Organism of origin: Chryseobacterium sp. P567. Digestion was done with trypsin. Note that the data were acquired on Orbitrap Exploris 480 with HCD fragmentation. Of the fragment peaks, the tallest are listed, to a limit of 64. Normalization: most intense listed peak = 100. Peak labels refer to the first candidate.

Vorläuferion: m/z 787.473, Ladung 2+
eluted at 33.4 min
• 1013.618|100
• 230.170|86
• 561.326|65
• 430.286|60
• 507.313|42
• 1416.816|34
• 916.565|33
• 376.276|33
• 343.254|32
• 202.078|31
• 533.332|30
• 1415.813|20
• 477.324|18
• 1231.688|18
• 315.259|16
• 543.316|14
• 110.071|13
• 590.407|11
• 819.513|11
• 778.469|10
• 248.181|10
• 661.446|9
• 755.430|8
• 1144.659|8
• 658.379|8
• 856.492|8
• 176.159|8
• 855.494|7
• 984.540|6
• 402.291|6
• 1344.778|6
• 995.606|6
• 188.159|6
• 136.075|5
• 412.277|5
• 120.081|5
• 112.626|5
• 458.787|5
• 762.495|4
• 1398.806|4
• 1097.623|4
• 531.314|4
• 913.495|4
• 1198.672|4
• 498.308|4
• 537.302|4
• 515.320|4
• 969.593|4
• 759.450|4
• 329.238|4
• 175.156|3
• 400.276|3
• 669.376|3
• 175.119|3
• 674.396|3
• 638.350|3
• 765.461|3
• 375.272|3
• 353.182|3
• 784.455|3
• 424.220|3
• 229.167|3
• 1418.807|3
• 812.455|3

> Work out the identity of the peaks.
y1 at 376.276 | y2 at 477.324 | y3 at 590.407 | y4 at 661.446 | y5 at 762.495 | y6 at 819.513 | y7 at 916.565 | y7(2+) at 458.787 | y8 at 1013.618 | y8(2+) at 507.313 | y9 at 1144.659 | y10 at 1231.688 | b1 at 343.254 | b2 at 430.286 | b3 at 561.326 | b4 at 658.379 | b5 at 755.430 | b6 at 812.455 | b7 at 913.495 | b8 at 984.540 | b9 at 1097.623 | b10 at 1198.672 | y8-H2O at 995.606 | y8-H2O(2+) at 498.308 | b2-H2O at 412.277 | b3-H2O at 543.316 | a1 at 315.259 | a2 at 402.291 | a3 at 533.332 | a6 at 784.455 | parent-H2O(2+) at 778.469 | int. PPGT at 353.182 | int. PPGTA at 424.220 | int. PPGTAL at 537.302 | tag ion at 230.170

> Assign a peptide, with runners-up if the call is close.
[+229.1629]-LSMPPGTALTK[+229.1629]
Confidence: firm, 99%